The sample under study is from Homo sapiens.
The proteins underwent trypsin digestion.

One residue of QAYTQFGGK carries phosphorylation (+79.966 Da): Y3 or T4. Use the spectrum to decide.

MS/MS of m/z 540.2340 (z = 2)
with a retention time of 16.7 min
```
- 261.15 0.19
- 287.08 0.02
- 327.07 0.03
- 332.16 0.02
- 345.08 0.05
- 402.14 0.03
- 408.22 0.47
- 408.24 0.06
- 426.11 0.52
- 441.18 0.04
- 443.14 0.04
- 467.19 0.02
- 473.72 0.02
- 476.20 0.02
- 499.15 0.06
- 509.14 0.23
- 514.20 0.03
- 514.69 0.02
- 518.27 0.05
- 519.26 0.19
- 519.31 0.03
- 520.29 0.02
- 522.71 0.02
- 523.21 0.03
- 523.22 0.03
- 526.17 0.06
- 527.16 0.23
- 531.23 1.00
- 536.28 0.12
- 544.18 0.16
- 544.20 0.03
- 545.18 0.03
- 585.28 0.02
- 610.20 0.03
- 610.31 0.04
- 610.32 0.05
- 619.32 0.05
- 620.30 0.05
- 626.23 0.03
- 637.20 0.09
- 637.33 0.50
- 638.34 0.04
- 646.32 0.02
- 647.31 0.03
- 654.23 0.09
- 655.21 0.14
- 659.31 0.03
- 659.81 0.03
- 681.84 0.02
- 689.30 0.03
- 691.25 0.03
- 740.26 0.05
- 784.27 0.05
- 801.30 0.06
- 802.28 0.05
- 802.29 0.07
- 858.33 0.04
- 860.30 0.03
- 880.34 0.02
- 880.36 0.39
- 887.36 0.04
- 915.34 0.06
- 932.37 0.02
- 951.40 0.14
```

Result: site Y3, QAY(ph)TQFGGK. The assignment to Y3 agrees with b(3)+ at 443.14 and y(6)+ at 637.33, while the assignment to T4 does not.

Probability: 99%
Peak annotations: 261.15 y(3)+; 408.22 y(4)+; 426.11 b(3)-NH3+; 443.14 b(3)+; 467.19 y(8)-H2O++; 476.20 y(8)++; 519.26 y(5)-NH3+; 526.17 b(4)-H2O+; 527.16 b(4)-NH3+; 531.23 prec-H2O++; 536.28 y(5)+; 544.18 b(4)+; 619.32 y(6)-H2O+; 620.30 y(6)-NH3+; 637.33 y(6)+; 654.23 b(5)-H2O+; 655.21 b(5)-NH3+; 801.30 b(6)-H2O+; 802.28 b(6)-NH3+; 858.33 b(7)-H2O+; 880.36 y(7)+; 915.34 b(8)-H2O+; 951.40 y(8)+